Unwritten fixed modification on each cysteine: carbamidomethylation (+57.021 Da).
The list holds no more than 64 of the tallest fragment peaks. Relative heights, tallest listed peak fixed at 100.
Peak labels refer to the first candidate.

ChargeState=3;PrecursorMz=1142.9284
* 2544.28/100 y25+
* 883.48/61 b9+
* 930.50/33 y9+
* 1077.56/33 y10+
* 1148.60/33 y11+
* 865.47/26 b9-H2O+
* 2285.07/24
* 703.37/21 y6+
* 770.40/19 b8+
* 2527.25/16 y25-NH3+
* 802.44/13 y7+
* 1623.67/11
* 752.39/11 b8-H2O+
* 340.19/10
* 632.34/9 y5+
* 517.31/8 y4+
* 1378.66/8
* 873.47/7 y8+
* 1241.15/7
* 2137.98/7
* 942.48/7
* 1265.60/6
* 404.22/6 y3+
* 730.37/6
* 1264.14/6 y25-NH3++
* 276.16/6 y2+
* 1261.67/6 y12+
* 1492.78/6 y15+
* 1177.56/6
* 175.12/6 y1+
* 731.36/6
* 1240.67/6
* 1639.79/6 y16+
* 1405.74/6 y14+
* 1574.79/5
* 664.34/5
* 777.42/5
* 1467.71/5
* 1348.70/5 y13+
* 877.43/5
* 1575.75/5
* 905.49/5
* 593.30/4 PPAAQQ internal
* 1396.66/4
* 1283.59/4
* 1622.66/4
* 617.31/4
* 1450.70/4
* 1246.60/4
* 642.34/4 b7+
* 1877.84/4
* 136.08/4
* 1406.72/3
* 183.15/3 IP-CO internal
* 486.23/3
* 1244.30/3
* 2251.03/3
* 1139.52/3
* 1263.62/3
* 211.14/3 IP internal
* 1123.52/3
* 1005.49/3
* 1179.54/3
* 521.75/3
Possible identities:
  LAEGTGLQIPPAAQQALQM[Oxidation]SGSLAFGAVADLQTR (confidence 0.99)
Modified residues: oxidation on M19; Calculated mass: 3425.7613 Da; Backbone bonds with an ion: 19 of 33; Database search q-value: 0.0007; Source protein: Isoform 2 of RNA-binding protein 39 (RBM39, Q14498-2); Location: 363-396; Organism: Homo sapiens

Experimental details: The biological source of the sample is Homo sapiens. Sample conditions: strain: HCT116; material: cells; treatment: DSP crosslinking; extract: immunoprecipitation, on-bead tryptic digest. Proteins were proteolysed with trypsin. These spectra were measured on Q Exactive Plus. Fragments with a clear isotope pattern were recalculated as singly charged ions.